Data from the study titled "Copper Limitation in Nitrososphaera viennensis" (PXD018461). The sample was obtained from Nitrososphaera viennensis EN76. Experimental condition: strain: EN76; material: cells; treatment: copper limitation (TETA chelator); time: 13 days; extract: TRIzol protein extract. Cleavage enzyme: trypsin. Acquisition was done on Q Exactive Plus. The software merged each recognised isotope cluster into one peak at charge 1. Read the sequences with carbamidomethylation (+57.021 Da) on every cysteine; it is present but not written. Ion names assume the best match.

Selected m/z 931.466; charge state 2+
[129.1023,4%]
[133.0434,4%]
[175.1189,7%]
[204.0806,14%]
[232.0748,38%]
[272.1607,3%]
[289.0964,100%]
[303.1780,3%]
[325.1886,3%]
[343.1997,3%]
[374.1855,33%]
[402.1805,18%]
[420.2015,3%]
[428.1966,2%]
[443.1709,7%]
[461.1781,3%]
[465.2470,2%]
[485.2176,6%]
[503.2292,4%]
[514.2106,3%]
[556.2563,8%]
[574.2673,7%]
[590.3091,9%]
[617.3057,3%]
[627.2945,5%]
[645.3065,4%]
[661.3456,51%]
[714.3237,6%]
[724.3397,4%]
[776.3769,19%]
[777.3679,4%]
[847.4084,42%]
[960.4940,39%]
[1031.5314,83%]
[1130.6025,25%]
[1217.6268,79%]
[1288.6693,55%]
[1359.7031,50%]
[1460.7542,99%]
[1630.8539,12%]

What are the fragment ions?
133.0434 = a1, 175.1189 = y1, 204.0806 = a2, 232.0748 = b2, 272.1607 = internal-GIT, 289.0964 = b3, 343.1997 = internal-AGIT, 374.1855 = a4, 402.1805 = b4, 420.2015 = y3, 485.2176 = b5-H2O, 503.2292 = b5, 556.2563 = b6-H2O, 574.2673 = b6, 590.3091 = y5, 617.3057 = a7, 627.2945 = b7-H2O, 645.3065 = b7, 661.3456 = y6, 714.3237 = b8-H2O, 776.3769 = y7, 847.4084 = y8, 960.4940 = y9, 1031.5314 = y10, 1130.6025 = y11, 1217.6268 = y12, 1288.6693 = y13, 1359.7031 = y14, 1460.7542 = y15, 1630.8539 = y17

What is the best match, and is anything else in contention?
#1 CAGITAASVALADAGINMR, very strong, 99%